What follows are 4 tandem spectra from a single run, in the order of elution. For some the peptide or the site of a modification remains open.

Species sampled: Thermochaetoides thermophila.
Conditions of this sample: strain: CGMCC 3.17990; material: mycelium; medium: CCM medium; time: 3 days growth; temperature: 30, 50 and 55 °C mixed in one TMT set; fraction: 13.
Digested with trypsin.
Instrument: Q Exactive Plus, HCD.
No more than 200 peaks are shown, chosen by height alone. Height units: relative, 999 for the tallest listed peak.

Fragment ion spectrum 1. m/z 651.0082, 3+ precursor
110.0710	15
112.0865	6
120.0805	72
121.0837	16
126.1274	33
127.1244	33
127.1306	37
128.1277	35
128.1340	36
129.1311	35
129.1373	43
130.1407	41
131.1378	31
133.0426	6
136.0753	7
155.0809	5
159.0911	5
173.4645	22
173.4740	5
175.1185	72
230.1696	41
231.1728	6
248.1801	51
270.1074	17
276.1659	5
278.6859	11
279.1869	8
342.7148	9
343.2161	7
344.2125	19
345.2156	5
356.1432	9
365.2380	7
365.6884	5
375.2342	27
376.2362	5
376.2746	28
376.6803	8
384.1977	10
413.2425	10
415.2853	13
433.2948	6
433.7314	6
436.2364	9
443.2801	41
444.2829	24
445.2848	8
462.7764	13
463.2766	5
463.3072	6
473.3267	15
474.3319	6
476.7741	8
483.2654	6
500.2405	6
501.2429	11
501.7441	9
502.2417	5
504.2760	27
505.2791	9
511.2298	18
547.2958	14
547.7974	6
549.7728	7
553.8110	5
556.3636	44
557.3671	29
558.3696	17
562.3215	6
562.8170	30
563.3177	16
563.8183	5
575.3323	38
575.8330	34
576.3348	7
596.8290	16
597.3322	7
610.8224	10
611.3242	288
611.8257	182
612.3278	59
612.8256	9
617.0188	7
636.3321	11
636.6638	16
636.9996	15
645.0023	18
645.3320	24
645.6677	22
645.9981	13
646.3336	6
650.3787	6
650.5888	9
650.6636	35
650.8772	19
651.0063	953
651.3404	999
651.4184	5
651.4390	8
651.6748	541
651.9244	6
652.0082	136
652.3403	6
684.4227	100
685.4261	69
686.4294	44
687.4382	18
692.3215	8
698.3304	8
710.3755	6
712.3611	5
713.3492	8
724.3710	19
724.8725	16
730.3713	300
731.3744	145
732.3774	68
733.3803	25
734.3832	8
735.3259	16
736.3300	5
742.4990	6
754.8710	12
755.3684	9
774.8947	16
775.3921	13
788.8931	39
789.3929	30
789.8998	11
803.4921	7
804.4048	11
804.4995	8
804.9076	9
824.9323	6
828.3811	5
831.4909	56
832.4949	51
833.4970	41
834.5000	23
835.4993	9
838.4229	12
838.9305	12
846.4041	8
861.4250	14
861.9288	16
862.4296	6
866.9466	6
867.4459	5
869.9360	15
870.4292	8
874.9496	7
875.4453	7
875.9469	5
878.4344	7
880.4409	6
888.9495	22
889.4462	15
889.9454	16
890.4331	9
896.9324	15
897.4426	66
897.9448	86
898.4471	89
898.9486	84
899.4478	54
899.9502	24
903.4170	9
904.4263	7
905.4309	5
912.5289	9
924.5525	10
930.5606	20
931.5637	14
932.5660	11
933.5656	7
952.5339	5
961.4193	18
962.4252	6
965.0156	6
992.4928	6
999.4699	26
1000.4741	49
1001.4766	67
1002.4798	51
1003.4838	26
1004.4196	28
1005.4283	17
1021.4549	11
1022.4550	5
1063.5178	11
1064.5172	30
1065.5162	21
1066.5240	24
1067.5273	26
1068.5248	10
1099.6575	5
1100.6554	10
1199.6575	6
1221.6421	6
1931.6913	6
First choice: [+229.1629]-NVIQFVPGDPEEVTR with a sodium ion in place of a proton (+21.982 Da); the site is not settled
Reliability: 90%
Other candidates: none close
Protein match: L-glutamate gamma-semialdehyde dehydrogenase (CTHT_0060010, G0SEX2); Protein positions: 241-255
Annotation:
112.09,R-NH3 immonium
120.08,F immonium
121.08,F immonium isotope
126.13,reporter
127.12,reporter
127.13,reporter
128.13,reporter
128.13,reporter
129.13,reporter
129.14,reporter
130.14,reporter
131.14,reporter
175.12,y1
230.17,tag ion
231.17,tag ion isotope
276.17,y2
344.21,b1
345.22,b1 isotope
356.14,int. PEE
365.69,y6 2+
375.23,y3
376.24,y3 isotope
415.29,a2
443.28,b2
444.28,b2 isotope
445.28,b2 2nd isotope
504.28,y4
505.28,y4 isotope
511.23,y9 2+
556.36,b3
557.37,b3 isotope
558.37,b3 2nd isotope
645.00,prec-H2O 3+
645.33,prec-NH3 3+
645.67,prec-NH3 3+ isotope
646.00,prec-NH3 3+ 2nd isotope
646.33,prec-NH3 3+ 3rd isotope
651.01,prec 3+
651.34,prec 3+ isotope
651.67,prec 3+ 2nd isotope
652.01,prec 3+ 3rd isotope
684.42,b4
685.43,b4 isotope
686.43,b4 2nd isotope
687.44,b4 3rd isotope
698.33,y12 2+
712.36,y6-H2O
713.35,y6-NH3
730.37,y6
731.37,y6 isotope
732.38,y6 2nd isotope
733.38,y6 3rd isotope
754.87,y13 2+
755.37,y13 2+ isotope
803.49,a5
804.40,y14 2+
804.91,y14 2+ isotope
831.49,b5
832.49,b5 isotope
833.50,b5 2nd isotope
834.50,b5 3rd isotope
930.56,b6
931.56,b6 isotope
932.57,b6 2nd isotope
933.57,b6 3rd isotope
1004.42,y9-NH3
1005.43,y9-NH3 isotope
1021.45,y9
1022.46,y9 isotope
1221.64,b9

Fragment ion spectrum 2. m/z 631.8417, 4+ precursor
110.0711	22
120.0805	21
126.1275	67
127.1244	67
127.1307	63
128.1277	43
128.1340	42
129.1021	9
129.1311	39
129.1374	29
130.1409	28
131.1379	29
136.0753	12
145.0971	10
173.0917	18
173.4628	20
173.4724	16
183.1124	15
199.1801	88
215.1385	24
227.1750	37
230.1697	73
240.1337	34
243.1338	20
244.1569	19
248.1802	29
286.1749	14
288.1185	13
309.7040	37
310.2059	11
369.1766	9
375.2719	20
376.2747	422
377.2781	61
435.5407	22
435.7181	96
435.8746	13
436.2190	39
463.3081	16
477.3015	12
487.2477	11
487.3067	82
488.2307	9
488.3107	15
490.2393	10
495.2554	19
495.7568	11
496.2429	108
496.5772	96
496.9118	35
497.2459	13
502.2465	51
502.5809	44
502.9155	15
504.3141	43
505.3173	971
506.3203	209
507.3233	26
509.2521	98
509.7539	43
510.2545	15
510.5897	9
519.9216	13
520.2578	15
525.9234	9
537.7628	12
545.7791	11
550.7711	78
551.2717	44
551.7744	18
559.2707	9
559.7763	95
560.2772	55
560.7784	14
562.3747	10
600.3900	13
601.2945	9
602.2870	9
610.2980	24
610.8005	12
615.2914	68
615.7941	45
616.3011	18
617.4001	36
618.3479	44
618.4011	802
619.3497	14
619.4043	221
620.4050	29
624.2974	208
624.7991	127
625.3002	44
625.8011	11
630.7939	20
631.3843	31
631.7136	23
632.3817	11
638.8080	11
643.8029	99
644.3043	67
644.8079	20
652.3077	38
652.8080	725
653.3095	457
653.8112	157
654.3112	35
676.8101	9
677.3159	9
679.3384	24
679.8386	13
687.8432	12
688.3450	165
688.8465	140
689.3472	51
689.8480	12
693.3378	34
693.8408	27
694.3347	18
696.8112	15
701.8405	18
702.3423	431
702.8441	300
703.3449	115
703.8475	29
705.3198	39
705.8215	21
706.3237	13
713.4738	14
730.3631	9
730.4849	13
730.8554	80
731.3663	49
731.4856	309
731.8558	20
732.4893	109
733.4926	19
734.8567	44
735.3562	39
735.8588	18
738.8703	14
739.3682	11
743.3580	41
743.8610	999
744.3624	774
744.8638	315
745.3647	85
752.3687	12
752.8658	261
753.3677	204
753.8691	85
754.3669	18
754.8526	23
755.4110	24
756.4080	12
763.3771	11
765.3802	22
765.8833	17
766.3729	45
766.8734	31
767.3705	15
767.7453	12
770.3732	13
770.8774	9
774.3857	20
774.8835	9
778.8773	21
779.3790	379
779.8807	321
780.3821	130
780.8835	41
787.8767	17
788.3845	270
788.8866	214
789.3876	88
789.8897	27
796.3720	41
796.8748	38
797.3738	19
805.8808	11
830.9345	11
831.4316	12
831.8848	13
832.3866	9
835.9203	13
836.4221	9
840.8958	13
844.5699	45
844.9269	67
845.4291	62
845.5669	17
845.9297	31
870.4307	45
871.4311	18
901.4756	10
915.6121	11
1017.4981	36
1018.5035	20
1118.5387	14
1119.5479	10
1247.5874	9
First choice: [+229.1629]-FMASH[+57.0215]DFTEGVTALLIEK[+229.1629]
Reliability: 20%
Other candidates: [+229.1629]-FM[+57.0215]ASHDFTEGVTALLIEK[+229.1629] [10%]
The peaks do not settle the modification site.
Annotation (best match):
110.07,H immonium
120.08,F immonium
126.13,reporter
127.12,reporter
127.13,reporter
128.13,reporter
128.13,reporter
129.13,reporter
129.14,reporter
130.14,reporter
131.14,reporter
230.17,tag ion
244.16,y2-H2O 2+
286.17,int. TAL
288.12,int. TEG
309.70,y3 2+
310.21,y3 2+ isotope
376.27,y1
377.28,y1 isotope
487.31,y2-H2O
488.23,b6 2+
488.31,y2-H2O isotope
505.32,y2
506.32,y2 isotope
507.32,y2 2nd isotope
600.39,y3-H2O
618.40,y3
619.40,y3 isotope
620.41,y3 2nd isotope
676.81,b9 2+
677.32,b9 2+ isotope
705.32,b10 2+
705.82,b10 2+ isotope
706.32,b10 2+ 2nd isotope
713.47,y4-H2O
731.49,y4
732.49,y4 isotope
733.49,y4 2nd isotope
754.85,b11 2+
796.37,b12-H2O 2+
796.87,b12-H2O 2+ isotope
797.37,b12-H2O 2+ 2nd isotope
831.88,b13-H2O 2+
832.39,b13-H2O 2+ isotope
840.90,b13 2+
844.57,y5
845.57,y5 isotope
915.61,y6

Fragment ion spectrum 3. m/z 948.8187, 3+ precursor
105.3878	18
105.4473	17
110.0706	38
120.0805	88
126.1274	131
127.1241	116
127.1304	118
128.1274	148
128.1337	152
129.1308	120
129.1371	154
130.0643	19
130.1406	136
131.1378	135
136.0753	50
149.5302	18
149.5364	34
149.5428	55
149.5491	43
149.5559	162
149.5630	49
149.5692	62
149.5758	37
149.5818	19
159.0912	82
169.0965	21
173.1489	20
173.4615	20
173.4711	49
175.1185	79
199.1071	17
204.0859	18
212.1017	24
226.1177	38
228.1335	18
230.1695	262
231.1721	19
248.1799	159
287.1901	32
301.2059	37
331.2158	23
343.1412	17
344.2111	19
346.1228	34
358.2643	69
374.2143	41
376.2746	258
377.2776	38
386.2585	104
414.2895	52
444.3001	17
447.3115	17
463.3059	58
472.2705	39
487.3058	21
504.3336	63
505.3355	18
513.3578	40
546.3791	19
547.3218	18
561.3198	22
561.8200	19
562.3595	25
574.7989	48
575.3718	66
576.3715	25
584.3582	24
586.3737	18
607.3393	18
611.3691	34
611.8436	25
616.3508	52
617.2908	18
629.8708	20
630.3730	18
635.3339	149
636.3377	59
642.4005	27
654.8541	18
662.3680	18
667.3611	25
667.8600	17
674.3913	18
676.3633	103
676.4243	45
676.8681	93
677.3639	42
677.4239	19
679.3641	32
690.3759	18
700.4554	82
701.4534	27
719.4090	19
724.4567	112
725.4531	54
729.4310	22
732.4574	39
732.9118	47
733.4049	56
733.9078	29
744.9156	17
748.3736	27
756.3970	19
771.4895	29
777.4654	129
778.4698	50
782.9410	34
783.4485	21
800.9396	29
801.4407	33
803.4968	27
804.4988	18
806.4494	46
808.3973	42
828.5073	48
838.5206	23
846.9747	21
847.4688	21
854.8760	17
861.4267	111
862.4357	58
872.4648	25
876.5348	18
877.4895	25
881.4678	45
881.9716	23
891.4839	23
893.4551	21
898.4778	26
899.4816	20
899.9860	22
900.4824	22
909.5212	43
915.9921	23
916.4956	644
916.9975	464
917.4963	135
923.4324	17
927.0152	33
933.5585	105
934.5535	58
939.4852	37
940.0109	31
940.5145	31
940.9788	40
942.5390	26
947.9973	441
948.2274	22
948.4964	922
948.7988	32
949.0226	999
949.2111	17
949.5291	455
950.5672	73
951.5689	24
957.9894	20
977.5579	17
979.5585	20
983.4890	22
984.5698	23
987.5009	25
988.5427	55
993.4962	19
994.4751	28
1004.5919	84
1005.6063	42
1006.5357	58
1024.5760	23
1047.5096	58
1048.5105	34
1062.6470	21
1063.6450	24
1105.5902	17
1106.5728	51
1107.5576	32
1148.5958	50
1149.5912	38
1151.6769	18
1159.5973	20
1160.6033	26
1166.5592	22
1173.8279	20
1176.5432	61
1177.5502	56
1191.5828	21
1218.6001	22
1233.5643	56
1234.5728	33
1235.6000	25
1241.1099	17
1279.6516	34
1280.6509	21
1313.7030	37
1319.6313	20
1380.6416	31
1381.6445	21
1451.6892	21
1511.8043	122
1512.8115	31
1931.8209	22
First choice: [+229.1629]-NQYPEWEGFTEDIAGVTTAQK[+229.1629] isolated at M+2
Reliability: 99%
Other candidates: none close
Modifications: a TMT 6/10/11-plex tag on the N-terminus and a TMT 6/10/11-plex tag on K21; Monoisotopic mass: 2841.4227 Da; Backbone bonds with an ion: 16 of 20; Protein match: Cytokinesis protein sepa-like protein (CTHT_0028150, G0S7H4); Protein positions: 1408-1428
Annotation:
120.08,F immonium
126.13,reporter
127.12,reporter
127.13,reporter
128.13,reporter
128.13,reporter
129.13,reporter
129.14,reporter
130.14,reporter
131.14,reporter
136.08,Y immonium
159.09,W immonium
228.13,int. AGV
230.17,tag ion
231.17,tag ion isotope
344.21,b1
346.12,int. TED
358.26,y1-H2O
376.27,y1
377.28,y1 isotope
472.27,b2
487.31,y2-NH3
504.33,y2
505.34,y2 isotope
575.37,y3
576.37,y3 isotope
607.34,a3
635.33,b3
636.34,b3 isotope
676.42,y4
677.42,y4 isotope
777.47,y5
778.47,y5 isotope
861.43,b5
862.44,b5 isotope
876.53,y6
933.56,y7
934.55,y7 isotope
1004.59,y8
1047.51,b6
1048.51,b6 isotope
1176.54,b7
1177.55,b7 isotope
1233.56,b8
1234.57,b8 isotope
1241.11,y20-H2O 2+
1380.64,b9
1381.64,b9 isotope

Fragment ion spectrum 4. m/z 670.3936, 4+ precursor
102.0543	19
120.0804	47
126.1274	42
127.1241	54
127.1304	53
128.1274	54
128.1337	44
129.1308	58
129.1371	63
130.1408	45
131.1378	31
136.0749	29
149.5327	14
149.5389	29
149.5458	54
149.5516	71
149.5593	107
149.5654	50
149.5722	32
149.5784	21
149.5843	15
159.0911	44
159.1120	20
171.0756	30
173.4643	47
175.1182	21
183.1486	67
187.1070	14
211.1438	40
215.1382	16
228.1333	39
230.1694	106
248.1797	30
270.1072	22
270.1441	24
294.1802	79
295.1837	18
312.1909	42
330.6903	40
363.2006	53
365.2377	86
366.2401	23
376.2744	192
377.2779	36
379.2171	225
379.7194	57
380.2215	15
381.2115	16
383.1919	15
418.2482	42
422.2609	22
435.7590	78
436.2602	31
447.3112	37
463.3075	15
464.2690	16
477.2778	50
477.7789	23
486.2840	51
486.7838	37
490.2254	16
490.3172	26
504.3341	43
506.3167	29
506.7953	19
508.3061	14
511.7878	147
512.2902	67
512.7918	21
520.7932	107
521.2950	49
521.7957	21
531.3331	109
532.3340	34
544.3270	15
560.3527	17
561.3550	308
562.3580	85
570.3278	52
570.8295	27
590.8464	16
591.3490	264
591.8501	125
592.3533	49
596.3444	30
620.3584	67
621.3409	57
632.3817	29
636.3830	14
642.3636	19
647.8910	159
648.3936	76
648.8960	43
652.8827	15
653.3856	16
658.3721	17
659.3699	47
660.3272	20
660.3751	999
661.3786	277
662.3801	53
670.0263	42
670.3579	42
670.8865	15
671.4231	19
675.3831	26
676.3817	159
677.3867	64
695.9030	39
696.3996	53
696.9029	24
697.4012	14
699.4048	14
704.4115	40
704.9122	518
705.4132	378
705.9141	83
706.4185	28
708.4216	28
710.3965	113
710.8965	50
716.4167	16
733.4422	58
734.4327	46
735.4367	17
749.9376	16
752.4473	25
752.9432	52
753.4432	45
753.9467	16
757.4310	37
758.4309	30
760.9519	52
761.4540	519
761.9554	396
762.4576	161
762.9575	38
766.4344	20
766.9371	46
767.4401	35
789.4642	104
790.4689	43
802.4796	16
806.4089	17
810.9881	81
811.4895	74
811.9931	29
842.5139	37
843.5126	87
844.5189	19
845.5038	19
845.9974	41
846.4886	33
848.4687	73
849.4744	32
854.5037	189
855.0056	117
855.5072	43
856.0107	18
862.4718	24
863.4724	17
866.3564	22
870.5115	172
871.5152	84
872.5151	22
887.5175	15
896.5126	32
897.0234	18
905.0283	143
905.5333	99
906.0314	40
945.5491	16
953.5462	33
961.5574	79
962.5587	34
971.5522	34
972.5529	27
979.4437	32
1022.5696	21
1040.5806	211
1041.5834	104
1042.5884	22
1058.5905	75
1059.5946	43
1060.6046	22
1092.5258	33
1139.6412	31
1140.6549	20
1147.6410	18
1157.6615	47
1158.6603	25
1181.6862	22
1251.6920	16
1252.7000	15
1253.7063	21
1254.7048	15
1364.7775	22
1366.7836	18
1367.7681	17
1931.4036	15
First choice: [+229.1629]-STLEPLTSVLNLYLDGQK[+229.1629]AR isolated at M+2
Reliability: 80%
Other candidates: [+229.1629]-STLEPLTSVLNLYLDGQ[+0.9840]K[+229.1629]AR isolated at M+1 [5%]
A deamidated peptide is hard to tell from a heavier isotope of the unmodified one.
Protein match: Acetyl-CoA carboxylase-like protein (CTHT_0021690, G0S3L5); Protein positions: 902-921
Annotation (best match):
102.05,E immonium
126.13,reporter
127.12,reporter
127.13,reporter
128.13,reporter
128.13,reporter
129.13,reporter
129.14,reporter
130.14,reporter
131.14,reporter
136.07,Y immonium
175.12,y1
230.17,tag ion
294.18,int. PLT-H2O
295.18,int. PLT-H2O isotope
312.19,int. PLT
418.25,b2
531.33,b3
532.33,b3 isotope
632.38,a4
642.36,b4-H2O
658.37,int. DGQK[+229.1629]
659.37,int. DGQK[+229.1629] isotope
660.38,b4
661.38,b4 isotope
662.38,b4 2nd isotope
757.43,b5
758.43,b5 isotope
842.51,a6
843.51,a6 isotope
844.52,a6 2nd isotope
870.51,b6
871.52,b6 isotope
872.52,b6 2nd isotope
953.55,b7-H2O
971.55,b7
972.55,b7 isotope
1040.58,b8-H2O
1041.58,b8-H2O isotope
1042.59,b8-H2O 2nd isotope
1058.59,b8
1059.59,b8 isotope
1060.60,b8 2nd isotope
1139.64,b9-H2O
1157.66,b9
1158.66,b9 isotope
1366.78,b11-H2O
1367.77,b11-NH3